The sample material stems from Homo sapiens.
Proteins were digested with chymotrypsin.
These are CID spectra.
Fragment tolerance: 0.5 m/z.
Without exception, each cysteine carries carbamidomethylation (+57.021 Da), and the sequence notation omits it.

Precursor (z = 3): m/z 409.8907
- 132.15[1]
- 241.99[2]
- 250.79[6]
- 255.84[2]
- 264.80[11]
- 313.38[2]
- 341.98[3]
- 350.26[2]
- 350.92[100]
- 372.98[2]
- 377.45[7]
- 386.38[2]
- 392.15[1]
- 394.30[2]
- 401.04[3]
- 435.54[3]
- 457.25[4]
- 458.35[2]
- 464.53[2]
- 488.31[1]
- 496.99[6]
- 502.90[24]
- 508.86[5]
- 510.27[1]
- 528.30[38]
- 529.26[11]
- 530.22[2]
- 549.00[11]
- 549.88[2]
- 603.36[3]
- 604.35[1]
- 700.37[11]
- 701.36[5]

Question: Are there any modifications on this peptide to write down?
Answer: Modifications to report: none.

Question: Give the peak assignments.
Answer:
603.36 → y5
700.37 → y6 +P
350.92 → y6(2+)
457.25 → b5
528.30 → b6 +A
264.80 → b6(2+)
313.38 → b7(2+) +P
435.54 → b9(2+) +DE
549.00 → b11(2+) +KV
377.45 → y7-H2O(2+)
255.84 → b6-H2O(2+)
458.35 → b5 iso1
529.26 → b6 iso1
604.35 → y5 iso1
701.36 → y6 iso1

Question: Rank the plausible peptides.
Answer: AKADAAPDEKVL
ID confidence: 0.99